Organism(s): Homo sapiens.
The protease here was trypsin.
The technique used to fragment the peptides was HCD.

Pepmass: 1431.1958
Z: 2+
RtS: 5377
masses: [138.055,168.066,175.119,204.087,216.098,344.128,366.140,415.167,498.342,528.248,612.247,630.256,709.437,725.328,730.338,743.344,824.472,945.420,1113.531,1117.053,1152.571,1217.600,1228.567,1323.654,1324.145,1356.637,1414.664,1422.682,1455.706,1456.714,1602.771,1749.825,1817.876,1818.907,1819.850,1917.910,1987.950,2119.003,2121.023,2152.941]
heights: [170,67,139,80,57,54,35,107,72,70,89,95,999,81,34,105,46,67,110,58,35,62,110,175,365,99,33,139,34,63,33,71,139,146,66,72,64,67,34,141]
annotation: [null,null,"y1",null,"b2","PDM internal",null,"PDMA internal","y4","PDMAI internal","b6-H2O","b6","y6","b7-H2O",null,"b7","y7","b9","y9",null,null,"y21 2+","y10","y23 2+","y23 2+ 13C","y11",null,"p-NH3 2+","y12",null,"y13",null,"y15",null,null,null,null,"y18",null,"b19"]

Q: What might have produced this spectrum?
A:
#1 SQPDMAIMAVNTFVKDC[Carbamidomethyl]EDPNPLIR [0.99]

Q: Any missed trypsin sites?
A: The number of missed sites is 1: after K15.

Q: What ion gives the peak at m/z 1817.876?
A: mz=1817.876; ion=y15; description=the last 15 residues (NTFVKDCEDPNPLIR), charge 1+

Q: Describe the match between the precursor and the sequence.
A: theoretical_mz=1431.1852; error=+7.4 ppm.

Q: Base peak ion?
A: That peak, m/z 709.437, is y6: the last 6 residues (PNPLIR), charge 1+.